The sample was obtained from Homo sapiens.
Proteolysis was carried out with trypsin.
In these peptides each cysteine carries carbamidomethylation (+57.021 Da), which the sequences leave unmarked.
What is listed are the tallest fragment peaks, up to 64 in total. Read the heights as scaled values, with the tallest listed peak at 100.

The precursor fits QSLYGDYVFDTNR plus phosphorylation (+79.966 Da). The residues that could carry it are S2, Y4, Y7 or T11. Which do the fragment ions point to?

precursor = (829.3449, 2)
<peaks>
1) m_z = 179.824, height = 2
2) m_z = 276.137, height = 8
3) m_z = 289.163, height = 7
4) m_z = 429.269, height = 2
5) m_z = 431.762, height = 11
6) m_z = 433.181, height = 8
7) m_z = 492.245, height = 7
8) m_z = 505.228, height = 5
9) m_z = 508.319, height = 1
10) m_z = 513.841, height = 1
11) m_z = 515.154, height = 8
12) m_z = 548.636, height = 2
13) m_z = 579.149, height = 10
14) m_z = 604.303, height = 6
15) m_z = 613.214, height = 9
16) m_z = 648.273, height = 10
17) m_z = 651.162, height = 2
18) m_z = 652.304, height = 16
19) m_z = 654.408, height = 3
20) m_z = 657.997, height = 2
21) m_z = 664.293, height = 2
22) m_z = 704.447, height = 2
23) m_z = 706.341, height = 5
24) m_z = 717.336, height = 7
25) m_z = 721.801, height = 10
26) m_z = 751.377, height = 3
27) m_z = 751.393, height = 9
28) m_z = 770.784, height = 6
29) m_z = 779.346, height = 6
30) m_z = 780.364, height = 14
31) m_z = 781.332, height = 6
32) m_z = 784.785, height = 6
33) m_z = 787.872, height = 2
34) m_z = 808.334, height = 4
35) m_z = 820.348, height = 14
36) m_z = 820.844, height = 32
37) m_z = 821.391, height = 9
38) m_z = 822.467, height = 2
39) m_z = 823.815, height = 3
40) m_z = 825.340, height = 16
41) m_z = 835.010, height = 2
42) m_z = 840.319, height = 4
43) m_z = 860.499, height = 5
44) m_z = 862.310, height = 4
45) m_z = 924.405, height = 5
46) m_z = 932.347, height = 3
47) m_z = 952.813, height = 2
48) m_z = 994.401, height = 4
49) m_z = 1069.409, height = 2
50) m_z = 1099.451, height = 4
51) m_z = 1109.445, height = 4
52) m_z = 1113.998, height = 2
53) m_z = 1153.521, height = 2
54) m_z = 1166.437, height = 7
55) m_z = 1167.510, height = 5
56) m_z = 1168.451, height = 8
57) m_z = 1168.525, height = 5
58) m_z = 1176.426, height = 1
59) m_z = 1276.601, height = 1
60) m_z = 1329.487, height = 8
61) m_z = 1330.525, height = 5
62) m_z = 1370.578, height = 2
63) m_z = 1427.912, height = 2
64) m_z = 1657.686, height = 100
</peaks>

Y7 carries the modification: QSLYGDY[Phospho]VFDTNR. A modification at Y7 accounts for b4 at 492.245, y7 at 994.401 and y9 at 1166.437, whereas one at Y4 does not. y4 at 505.228, y5 at 652.304 and y6 at 751.377: consistent with Y7, not with T11. Looking at b4 at 492.245, y11++ at 721.801 and y9 at 1166.437, the match is with Y7, not with S2.

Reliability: confident, 99%
What each peak is:
y2: 289.163
b4: 492.245
y4: 505.228
int GDY[Phospho]V: 515.154
int YGDY[Phospho]: 579.149
y5: 652.304
b6: 664.293
y11++: 721.801
y6: 751.377
parent-H3PO4++: 780.364
parent-H2O++: 820.348
parent-NH3++: 820.844
y7: 994.401
y8: 1109.445
y9: 1166.437
parent: 1657.686